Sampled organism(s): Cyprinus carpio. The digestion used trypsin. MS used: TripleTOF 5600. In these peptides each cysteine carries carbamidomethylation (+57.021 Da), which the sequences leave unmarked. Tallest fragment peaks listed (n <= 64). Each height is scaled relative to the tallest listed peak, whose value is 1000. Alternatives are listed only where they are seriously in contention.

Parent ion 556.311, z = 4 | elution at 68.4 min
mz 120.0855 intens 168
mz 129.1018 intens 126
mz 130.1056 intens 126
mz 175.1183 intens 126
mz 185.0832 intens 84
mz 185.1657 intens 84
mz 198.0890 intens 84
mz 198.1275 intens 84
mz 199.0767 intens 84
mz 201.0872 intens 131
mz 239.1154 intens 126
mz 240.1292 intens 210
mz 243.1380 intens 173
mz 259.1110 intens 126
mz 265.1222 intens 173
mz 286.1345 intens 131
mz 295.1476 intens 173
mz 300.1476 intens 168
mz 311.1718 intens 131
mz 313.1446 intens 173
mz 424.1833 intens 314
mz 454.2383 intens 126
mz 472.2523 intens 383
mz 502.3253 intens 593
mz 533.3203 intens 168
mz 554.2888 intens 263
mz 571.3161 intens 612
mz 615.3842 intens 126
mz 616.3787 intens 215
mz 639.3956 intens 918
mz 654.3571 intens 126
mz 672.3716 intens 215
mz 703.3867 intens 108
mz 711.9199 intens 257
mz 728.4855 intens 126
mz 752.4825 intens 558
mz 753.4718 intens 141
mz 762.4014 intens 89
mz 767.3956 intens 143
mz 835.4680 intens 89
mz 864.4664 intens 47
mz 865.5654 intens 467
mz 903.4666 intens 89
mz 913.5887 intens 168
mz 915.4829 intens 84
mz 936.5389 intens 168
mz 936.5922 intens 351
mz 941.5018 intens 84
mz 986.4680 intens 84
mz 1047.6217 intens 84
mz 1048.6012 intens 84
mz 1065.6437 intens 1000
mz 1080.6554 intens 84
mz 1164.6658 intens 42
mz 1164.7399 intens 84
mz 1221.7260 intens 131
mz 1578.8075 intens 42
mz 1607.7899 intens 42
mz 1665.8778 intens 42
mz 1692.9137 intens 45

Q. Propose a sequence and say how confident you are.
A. NKTQVTQSNGVEALIHTILR [99%]

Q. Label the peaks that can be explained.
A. y1 175.1183; internal EA 201.0872; internal HT 239.1154; b4-H2O 454.2383; b4 472.2523; y4 502.3253; y9^2 533.3203; b5-NH3 554.2888; b5 571.3161; y5 639.3956; b6-H2O 654.3571; b6 672.3716; y19^3 703.3867; y13^2 711.9199; y6 752.4825; y7 865.5654; y8 936.5922; y9-H2O 1047.6217; y9-NH3 1048.6012; y9 1065.6437; y11 1221.7260

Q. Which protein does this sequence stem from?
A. Junction plakoglobin (A0A8C2KXA4), residues 466 to 485; the same sequence is also encoded elsewhere (other genes: 20).